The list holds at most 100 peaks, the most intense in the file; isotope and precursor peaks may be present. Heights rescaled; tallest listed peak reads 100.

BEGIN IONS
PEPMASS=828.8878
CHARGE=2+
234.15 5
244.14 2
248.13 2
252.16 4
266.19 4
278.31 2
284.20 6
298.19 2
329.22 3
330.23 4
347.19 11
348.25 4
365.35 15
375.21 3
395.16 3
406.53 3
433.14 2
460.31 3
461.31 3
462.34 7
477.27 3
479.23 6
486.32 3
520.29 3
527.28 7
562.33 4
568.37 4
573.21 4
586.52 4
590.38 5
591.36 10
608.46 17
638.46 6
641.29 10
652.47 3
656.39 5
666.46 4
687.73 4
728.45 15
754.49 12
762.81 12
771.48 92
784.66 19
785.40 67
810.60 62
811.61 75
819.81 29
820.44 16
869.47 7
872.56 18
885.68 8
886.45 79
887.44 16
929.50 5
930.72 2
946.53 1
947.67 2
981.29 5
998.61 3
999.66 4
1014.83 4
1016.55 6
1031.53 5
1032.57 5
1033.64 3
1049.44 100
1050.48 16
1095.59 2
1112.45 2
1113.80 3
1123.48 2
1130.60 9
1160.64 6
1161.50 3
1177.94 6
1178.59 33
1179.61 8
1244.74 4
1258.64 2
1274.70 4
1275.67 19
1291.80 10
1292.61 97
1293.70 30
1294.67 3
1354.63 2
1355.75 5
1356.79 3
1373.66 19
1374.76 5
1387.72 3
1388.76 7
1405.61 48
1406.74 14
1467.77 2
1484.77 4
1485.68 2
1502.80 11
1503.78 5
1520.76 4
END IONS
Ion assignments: 234.15: b2-H2O | 252.16: b2 | 266.19: y2-H2O | 284.20: y2 | 347.19: b3-H2O | 365.35: b3 | 461.31: b4-H2O | 462.34: b4-NH3 | 479.23: b4 | 527.28: y4 | 590.38: b5-H2O | 591.36: b5-NH3 | 608.46: b5 | 641.29: y5 | 728.45: y6 | 754.49: b6-NH3 | 771.48: b6 | 785.40: y7 | 819.81: precursor-H2O(2+) | 869.47: y8-NH3 | 872.56: b7 | 886.45: y8 | 887.44: y8 M+1 | 929.50: b8 | 998.61: b9-H2O | 1016.55: b9 | 1031.53: y9-H2O | 1032.57: y9-NH3 | 1033.64: y9-NH3 M+1 | 1049.44: y9 | 1050.48: y9 M+1 | 1130.60: b10 | 1160.64: y10-H2O | 1178.59: y10 | 1179.61: y10 M+1 | 1244.74: b11 | 1274.70: y11-H2O | 1275.67: y11-NH3 | 1292.61: y11 | 1293.70: y11 M+1 | 1355.75: b12-H2O | 1373.66: b12 | 1374.76: b12 M+1 | 1387.72: y12-H2O | 1388.76: y12-NH3 | 1405.61: y12 | 1406.74: y12 M+1 | 1484.77: b13-H2O | 1502.80: b13 | 1503.78: b13 M+1
Candidate: DK(+8)INEYTGSNNEEK(+8)
Confidence in the match: almost certain
Mods: a heavy SILAC label on K2 and a heavy SILAC label on K14 | Calculated mass: 1655.7610 Da | Error: +0.1 ppm | Source protein: Uncharacterized protein (NWMN_1526, A0A0H3KGW2) | Location: 27-40 | Observed mass: 1655.761 Da | Residues the ladder does not order: D1-K2

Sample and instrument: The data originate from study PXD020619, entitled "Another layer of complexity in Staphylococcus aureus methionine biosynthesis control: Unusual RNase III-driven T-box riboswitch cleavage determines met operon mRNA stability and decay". The sample was sourced from Staphylococcus aureus subsp. aureus str. Newman. Conditions of this sample: strain: Newman; material: cells; medium: chemically defined medium without methionine; treatment: methionine addition after methionine deprivation; dose: 10 mM methionine. The sample was digested using trypsin. The fragment scans are low resolution (about ±0.5 m/z).